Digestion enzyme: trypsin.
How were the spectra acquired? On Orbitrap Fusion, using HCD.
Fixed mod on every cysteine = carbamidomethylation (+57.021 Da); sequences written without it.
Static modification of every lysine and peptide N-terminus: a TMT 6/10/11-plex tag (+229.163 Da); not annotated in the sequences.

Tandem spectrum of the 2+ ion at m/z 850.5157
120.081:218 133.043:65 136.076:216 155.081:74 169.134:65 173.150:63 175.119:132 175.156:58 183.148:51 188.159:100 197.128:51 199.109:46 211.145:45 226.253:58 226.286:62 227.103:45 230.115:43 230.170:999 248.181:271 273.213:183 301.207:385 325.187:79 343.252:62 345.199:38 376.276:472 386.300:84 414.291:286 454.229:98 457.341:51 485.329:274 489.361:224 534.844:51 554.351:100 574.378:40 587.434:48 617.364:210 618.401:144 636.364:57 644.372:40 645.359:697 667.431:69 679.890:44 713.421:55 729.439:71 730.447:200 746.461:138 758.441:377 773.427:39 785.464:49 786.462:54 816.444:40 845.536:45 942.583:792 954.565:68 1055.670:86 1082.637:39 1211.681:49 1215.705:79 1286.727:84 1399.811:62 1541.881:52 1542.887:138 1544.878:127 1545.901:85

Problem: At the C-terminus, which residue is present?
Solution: The residue is lysine (K).

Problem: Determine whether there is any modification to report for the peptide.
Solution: No, there is none to report.

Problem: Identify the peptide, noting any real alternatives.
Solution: ALACIPVQELK 99%

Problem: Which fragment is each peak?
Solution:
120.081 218 unknown
133.043 65 imm. C(cam)
136.076 216 unknown
155.081 74 unknown
169.134 65 int PV-CO
173.150 63 unknown
175.119 132 unknown
175.156 58 unknown
183.148 51 int IP-CO
188.159 100 unknown
197.128 51 int PV
199.109 46 unknown
211.145 45 int IP
226.253 58 unknown
226.286 62 unknown
227.103 45 unknown
230.115 43 unknown
230.170 999 whole tag
248.181 271 unknown
273.213 183 a_1
301.207 385 b_1
325.187 79 int PVQ
343.252 62 unknown
345.199 38 unknown
376.276 472 y_1
386.300 84 a_2
414.291 286 b_2
454.229 98 int PVQE
457.341 51 unknown
485.329 274 b_3
489.361 224 y_2
534.844 51 unknown
554.351 100 unknown
574.378 40 unknown
587.434 48 unknown
617.364 210 a_4
618.401 144 y_3
636.364 57 unknown
644.372 40 unknown
645.359 697 b_4
667.431 69 unknown
679.890 44 unknown
713.421 55 unknown
729.439 71 y_4-NH3
730.447 200 a_5
746.461 138 y_4
758.441 377 b_5
773.427 39 unknown
785.464 49 unknown
786.462 54 unknown
816.444 40 unknown
845.536 45 y_5
942.583 792 y_6
954.565 68 b_7
1055.670 86 y_7
1082.637 39 b_8
1211.681 49 b_9
1215.705 79 y_8
1286.727 84 y_9
1399.811 62 y_10
1541.881 52 unknown
1542.887 138 unknown
1544.878 127 unknown
1545.901 85 unknown

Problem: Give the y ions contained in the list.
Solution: y1, y2, y3, y4, y5, y6, y7, y8, y9 and y10.

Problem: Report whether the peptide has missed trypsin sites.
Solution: Count: 0.

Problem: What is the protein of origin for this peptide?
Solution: Peptide-N(4)-(N-acetyl-beta-glucosaminyl)asparagine amidase (NGLY1, Q96IV0), residues 194 to 204.

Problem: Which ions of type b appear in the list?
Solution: b1, b2, b3, b4, b5, b7, b8 and b9.